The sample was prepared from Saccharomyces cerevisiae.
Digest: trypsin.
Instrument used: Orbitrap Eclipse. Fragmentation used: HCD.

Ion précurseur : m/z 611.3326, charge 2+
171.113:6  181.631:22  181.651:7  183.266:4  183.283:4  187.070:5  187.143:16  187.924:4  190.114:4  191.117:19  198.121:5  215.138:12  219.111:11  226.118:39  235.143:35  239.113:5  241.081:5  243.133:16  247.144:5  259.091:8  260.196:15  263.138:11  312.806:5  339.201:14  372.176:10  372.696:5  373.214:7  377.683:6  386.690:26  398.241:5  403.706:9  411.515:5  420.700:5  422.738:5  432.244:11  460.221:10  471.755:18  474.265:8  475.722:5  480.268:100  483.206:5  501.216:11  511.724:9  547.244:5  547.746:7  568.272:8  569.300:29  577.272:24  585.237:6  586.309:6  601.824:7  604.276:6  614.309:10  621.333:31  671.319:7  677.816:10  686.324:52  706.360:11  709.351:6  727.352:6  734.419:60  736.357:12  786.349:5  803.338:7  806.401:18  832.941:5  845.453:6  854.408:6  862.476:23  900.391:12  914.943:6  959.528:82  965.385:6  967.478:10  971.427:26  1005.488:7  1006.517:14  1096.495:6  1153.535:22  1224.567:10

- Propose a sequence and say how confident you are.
  YVPQLFTPTR
Estimated probability: 0.99

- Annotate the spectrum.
  y(8)++ 480.27, y(8) 959.53, y(6) 734.42, a(2) 235.14, y(5) 621.33, y(7) 862.48, y(8)-NH3++ 471.76, int(PQL) 339.20, b(2) 263.14, y(4) 474.27, y(3) 373.21, y(7)-NH3 845.45, y(7)-H2O++ 422.74

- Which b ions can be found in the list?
  b2.

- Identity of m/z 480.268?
  You are looking at y(8)++ at m/z 480.268, which corresponds to the last 8 residues (PQLFTPTR), charge 2+.